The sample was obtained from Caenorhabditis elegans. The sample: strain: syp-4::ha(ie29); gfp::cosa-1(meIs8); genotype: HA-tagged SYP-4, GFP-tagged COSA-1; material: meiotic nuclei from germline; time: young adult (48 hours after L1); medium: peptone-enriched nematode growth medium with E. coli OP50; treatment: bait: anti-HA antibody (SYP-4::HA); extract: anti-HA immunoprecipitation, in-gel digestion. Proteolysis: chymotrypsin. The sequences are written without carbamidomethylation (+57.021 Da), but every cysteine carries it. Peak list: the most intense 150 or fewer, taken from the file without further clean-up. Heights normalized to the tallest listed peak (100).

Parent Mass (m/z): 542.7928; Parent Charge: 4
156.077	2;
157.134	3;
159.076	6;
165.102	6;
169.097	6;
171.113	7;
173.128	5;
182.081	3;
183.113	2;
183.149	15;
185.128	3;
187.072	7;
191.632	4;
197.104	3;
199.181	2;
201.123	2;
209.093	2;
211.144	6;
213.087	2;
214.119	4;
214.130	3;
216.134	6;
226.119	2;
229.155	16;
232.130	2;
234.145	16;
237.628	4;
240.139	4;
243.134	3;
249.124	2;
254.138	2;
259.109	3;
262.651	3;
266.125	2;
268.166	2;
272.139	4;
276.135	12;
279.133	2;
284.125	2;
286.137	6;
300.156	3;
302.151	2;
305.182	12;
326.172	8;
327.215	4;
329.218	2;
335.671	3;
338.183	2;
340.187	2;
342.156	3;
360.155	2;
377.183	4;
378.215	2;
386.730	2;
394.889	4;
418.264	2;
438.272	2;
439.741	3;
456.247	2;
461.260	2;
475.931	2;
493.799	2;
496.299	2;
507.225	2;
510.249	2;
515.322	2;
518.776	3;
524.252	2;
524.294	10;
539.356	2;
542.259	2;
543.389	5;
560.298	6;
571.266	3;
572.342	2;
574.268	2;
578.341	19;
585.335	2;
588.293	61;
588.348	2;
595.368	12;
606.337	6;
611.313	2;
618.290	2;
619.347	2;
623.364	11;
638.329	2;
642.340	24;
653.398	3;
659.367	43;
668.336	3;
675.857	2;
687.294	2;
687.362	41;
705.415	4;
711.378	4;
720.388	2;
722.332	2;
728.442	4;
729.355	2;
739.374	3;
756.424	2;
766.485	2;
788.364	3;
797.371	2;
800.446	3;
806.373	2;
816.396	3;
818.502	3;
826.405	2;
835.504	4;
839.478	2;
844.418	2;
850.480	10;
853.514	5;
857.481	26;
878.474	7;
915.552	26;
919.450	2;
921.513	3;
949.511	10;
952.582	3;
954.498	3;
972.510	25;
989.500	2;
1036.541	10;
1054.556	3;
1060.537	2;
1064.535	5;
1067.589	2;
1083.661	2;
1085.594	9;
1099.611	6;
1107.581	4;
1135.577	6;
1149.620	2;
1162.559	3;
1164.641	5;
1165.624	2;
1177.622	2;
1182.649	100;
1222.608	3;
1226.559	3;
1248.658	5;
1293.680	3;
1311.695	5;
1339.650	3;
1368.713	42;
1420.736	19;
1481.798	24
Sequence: GRIM[Oxidation]NVIGEPIDERGPIASK
Probability: 0.99
Modified residues: oxidation on M4
Chemical formula: C92H158N28O30S
Calculated monoisotopic mass: 2167.1419 Da
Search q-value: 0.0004
Species: Caenorhabditis elegans
Neutral mass: 2167.142 Da
Stretches of unproven order: G1-R2, G8-E9, D12-E13, S19-K20
Assignments: int(IA-CO) = 157.13 | int(AS) = 159.08 | int(IG) = 171.11 | int(PI-CO) = 183.15 | int(IA) = 185.13 | int(GE) = 187.07 | b2-NH3 = 197.10 | y4-NH3²⁺ = 201.12 | int(PI) = 211.14 | int(NV) = 214.12 | b2 = 214.13 | y2-H2O = 216.13 | y2 = 234.15 | b4²⁺ = 237.63 | int(GPI) = 268.17 | int(GEP) = 284.13 | b5-NH3²⁺ = 286.14 | int(IGE) = 300.16 | y3 = 305.18 | int(PID) = 326.17 | b3 = 327.22 | b6-NH3²⁺ = 335.67 | int(EPI) = 340.19 | y11³⁺ = 394.89 | y4 = 418.26 | y5 = 515.32 | b5-CH4SO = 524.29 | a5 = 560.30 | b5-NH3 = 571.27 | y6 = 572.34 | b5 = 588.29 | int(PIDER) = 611.31 | b6-CH4SO = 623.36 | a6 = 659.37 | int(PIDERG) = 668.34 | y13-H2O²⁺ = 675.86 | b6 = 687.36 | y7 = 728.44 | b7 = 800.45 | y8-H2O = 839.48 | y9-H2O = 954.50 | y9 = 972.51 | y10-H2O = 1067.59 | y10 = 1085.59 | y11-H2O = 1164.64 | y11-NH3 = 1165.62 | y11 = 1182.65 | y13 = 1368.71 | y14 = 1481.80